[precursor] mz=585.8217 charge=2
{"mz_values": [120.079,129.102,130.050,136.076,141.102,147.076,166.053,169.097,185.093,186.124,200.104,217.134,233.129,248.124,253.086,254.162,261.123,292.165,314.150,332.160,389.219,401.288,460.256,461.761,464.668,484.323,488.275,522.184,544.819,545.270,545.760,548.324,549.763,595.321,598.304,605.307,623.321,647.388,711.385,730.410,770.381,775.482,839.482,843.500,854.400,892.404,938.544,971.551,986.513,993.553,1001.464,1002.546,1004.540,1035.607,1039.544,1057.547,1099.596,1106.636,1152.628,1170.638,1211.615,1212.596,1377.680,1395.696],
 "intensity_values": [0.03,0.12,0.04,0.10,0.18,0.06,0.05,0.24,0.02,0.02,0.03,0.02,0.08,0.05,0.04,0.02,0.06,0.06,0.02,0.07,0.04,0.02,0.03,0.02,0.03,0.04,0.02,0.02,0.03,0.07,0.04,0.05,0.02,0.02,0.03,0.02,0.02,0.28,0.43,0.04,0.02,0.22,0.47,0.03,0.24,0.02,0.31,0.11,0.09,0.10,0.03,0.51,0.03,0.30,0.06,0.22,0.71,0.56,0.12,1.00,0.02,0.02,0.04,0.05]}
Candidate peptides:
  APYKYM(ox)LRL | 0.99
Modifications: oxidation on M6; Calculated monoisotopic mass: 1169.6267 Da; Precursor mass error: +1.8 ppm; Matched intensity: 66%; Cleavages seen: 7 of 8; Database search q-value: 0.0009; Protein: Inositol 1,4,5-trisphosphate-gated calcium channel ITPR2 (ITPR2, Q14571); Organism: Homo sapiens
Fragment annotation:
y3: 401.288
y4: 548.324
y5: 711.385
y6: 839.482
y7: 1002.546
y8: 1099.596
b2: 169.097
b3: 332.160
b4: 460.256
b5: 623.321
b8: 1039.544
y4-CH4SO: 484.323
y5-CH4SO: 647.388
y6-CH4SO: 775.482
y7-CH4SO: 938.544
y8-CH4SO: 1035.607
b3-H2O: 314.150
b5-H2O: 605.307
a2: 141.102
a5: 595.321
p: 1170.638
PYK internal: 389.219
Y immonium: 136.076

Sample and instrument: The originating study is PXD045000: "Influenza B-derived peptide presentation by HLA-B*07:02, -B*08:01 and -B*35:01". Species: Homo sapiens. Experimental condition: strain: C1R.B*07:02; material: B-lymphoblastoid cells; genotype: transfected with HLA-B*07:02; treatment: uninfected; extract: HLA class I peptides immunopurified with W6/32 antibody; fraction: pool 4. These peptides were analyzed without prior protease digestion. The instrument was Q Exactive.